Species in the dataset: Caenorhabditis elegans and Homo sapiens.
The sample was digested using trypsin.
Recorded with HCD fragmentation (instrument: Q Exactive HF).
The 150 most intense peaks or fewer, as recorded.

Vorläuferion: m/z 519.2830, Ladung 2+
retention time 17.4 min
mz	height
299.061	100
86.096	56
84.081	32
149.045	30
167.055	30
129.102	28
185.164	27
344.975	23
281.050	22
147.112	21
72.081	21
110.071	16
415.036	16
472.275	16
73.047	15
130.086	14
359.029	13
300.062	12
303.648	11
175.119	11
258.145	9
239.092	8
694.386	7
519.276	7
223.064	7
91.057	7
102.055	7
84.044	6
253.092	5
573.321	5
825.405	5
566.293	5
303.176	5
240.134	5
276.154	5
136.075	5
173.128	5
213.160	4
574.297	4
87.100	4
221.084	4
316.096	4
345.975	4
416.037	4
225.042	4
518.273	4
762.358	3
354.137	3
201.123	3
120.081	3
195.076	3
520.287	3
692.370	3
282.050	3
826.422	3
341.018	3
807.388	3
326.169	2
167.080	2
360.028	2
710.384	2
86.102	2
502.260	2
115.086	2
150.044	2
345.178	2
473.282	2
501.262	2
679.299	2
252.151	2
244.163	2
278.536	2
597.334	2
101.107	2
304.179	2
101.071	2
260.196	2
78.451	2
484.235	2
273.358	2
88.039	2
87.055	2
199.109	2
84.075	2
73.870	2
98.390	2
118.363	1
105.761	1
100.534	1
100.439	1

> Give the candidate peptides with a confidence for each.
- VIDHTPVEK (high)

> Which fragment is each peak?
147.112 y1
276.154 y2
472.275 y4
573.321 y5
710.384 y6
825.405 y7
213.160 b2
566.293 b5
129.102 y1-H2O
130.086 y1-NH3
258.145 y2-H2O
692.370 y6-H2O
807.388 y7-H2O
185.164 a2
326.169 internal PVE
354.137 internal DHT
72.081 imm(V)
84.044 imm(E-H2O)
84.081 imm(K-NH3)
86.096 imm(L/I)
88.039 imm(D)
101.107 imm(K)
102.055 imm(E)
110.071 imm(H)
87.100 imm(L/I) M+1
473.282 y4 M+1

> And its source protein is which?
Msx2-interacting protein (SPEN, Q96T58, Homo sapiens), residues 890 to 898.

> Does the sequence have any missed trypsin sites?
No, none.

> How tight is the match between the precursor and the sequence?
Error in ppm: -3.7 (calculated m/z 519.2849).